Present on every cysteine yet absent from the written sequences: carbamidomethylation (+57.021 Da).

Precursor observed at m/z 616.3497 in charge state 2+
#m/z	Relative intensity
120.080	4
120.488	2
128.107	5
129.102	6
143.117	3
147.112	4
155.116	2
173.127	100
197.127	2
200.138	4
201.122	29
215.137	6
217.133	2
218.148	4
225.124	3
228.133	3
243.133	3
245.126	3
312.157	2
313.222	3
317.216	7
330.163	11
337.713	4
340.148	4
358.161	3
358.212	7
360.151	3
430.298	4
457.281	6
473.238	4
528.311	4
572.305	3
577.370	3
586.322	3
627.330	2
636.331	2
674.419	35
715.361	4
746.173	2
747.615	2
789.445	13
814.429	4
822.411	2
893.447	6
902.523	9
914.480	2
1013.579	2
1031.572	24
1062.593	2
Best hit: SIELDPFLVAK, probability 0.99
Mods: none
Calculated monoisotopic mass: 1230.6860 Da
Mass error: -0.9 ppm
Share of listed intensity explained: 85%
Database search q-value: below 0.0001
Source protein: Small ribosomal subunit protein uS7m (mrps-7, Q95Q11)
Organism: Caenorhabditis elegans
Annotation: 173.127 [a2+], 674.419 [y6+], 201.122 [b2+], 1031.572 [y9+], 789.445 [y7+], 330.163 [b3+], 902.523 [y8+], 358.212 [internal PFL], 317.216 [y3+], 215.137 [internal IE-CO], 129.102 [y1-H2O+], 457.281 [internal PFLV], 473.238 [internal LDPF], 120.080 [imm. F], 337.713 [y6++], 218.148 [y2+], 147.112 [y1+], 528.311 [internal PFLVA], 430.298 [y4+], 200.138 [y2-H2O+], 340.148 [internal ELD-H2O], 243.133 [internal IE], 358.161 [internal ELD], 245.126 [internal PF], 360.151 [internal DPF], 577.370 [y5+], 225.124 [internal IE-H2O], 217.133 [internal PF-CO], 312.157 [b3-H2O+]

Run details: The specimen is from Caenorhabditis elegans. Recorded for this sample: material: embryos; treatment: heat stress (26 °C); extract: GFP-Trap immunoprecipitation. Enzymatic digestion was performed using trypsin. Measured on Orbitrap Exploris 480 (HCD).